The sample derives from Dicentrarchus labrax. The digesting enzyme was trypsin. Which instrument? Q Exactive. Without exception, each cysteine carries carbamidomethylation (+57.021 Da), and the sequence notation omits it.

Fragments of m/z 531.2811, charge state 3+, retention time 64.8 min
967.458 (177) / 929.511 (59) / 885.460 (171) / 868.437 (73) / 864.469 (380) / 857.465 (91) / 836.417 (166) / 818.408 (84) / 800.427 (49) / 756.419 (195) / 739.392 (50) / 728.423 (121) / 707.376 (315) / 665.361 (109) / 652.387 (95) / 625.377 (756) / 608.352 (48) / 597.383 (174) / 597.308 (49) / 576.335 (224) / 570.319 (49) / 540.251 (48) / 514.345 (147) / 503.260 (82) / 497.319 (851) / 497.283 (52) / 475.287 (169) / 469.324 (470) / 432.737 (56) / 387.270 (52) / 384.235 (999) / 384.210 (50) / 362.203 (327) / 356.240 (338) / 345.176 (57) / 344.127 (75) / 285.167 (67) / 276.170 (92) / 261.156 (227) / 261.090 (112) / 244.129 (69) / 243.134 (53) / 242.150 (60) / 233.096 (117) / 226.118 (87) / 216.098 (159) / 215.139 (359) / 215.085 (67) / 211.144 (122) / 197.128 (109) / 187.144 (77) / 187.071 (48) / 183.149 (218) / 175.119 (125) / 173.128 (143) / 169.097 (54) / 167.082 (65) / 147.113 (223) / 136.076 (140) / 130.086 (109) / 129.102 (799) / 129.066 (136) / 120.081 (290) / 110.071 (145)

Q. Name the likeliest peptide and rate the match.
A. RAGVIQMEMTLTNK (99%)

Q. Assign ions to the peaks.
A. int AG (129.066), y1-H2O (129.102), y1-NH3 (130.086), y1 (147.113), int TL-CO (187.144), int TL-H2O (197.128), int MT-H2O (215.085), int TL (215.139), int TN (216.098), int MT (233.096), int IQ (242.150), y2-NH3 (244.129), int ME (261.090), y2 (261.156), b3 (285.167), y3-NH3 (345.176), a4 (356.240), y3 (362.203), b4 (384.235), a5 (469.324), y4 (475.287), b5 (497.319), y5 (576.335), a6 (597.383), b6-NH3 (608.352), b6 (625.377), y6 (707.376), a7 (728.423), b7-NH3 (739.392), b7 (756.419), y7-H2O (818.408), y7 (836.417), a8 (857.465), b8-NH3 (868.437), b8 (885.460), y8 (967.458)